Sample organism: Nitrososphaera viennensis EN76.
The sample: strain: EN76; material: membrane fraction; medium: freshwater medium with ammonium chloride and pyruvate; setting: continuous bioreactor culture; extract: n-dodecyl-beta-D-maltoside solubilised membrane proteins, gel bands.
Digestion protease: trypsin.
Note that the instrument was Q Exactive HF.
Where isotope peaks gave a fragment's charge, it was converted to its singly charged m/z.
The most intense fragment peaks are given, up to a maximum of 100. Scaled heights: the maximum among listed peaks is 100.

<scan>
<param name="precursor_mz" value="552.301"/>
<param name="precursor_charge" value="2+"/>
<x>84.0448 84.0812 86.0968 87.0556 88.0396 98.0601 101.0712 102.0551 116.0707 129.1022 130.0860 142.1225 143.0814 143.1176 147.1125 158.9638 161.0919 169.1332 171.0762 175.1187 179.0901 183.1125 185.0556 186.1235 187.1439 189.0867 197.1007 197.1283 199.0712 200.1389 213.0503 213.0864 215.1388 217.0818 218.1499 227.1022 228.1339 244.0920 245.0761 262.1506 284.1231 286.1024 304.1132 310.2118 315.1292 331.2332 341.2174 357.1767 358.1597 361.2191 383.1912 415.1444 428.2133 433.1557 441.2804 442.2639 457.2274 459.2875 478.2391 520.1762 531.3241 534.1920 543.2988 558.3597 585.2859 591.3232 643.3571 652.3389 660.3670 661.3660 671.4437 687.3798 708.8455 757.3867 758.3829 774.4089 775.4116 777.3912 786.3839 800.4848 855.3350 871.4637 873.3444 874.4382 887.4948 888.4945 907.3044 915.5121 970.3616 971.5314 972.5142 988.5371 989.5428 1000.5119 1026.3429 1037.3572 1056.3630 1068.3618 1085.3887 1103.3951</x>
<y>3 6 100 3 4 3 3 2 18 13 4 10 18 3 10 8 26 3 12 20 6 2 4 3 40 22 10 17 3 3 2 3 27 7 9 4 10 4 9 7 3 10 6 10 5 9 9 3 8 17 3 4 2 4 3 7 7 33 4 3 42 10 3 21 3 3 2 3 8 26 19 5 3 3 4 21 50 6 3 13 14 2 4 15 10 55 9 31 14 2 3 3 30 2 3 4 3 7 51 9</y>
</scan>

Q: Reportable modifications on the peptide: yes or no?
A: Modifications to report: none.

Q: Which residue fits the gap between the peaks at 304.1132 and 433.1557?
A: The distance between the peaks is 129.0425, which fits the residue mass of glutamate (E), 129.0426.

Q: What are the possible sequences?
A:
- STDELVQIAK [99%]

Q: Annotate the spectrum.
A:
Imm-E-H2O	84.04
Imm-K-NH3	84.08
Imm-L/I	86.10
Imm-D	88.04
Imm-Q	101.07
Imm-E	102.06
y1-H2O	129.10
y1-NH3	130.09
y1	147.11
a2	161.09
b2-H2O	171.08
b2	189.09
y2-H2O	200.14
y2	218.15
b3-H2O	286.10
b3	304.11
y3	331.23
int LVQ	341.22
int DEL	358.16
b4-H2O	415.14
b4	433.16
y4-H2O	441.28
y4-NH3	442.26
int DELV	457.23
y4	459.29
precursor-H2O++	543.30
y5	558.36
y6	671.44
y7	800.48
y8	915.51

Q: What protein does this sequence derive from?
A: Uncharacterized protein (NVIE_011680, A0A060HJI1), residues 198 to 207.

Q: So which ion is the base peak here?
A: m/z 86.0968 is assigned as Imm-L/I, that is, the immonium ion of leucine or isoleucine.

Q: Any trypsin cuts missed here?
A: None were missed.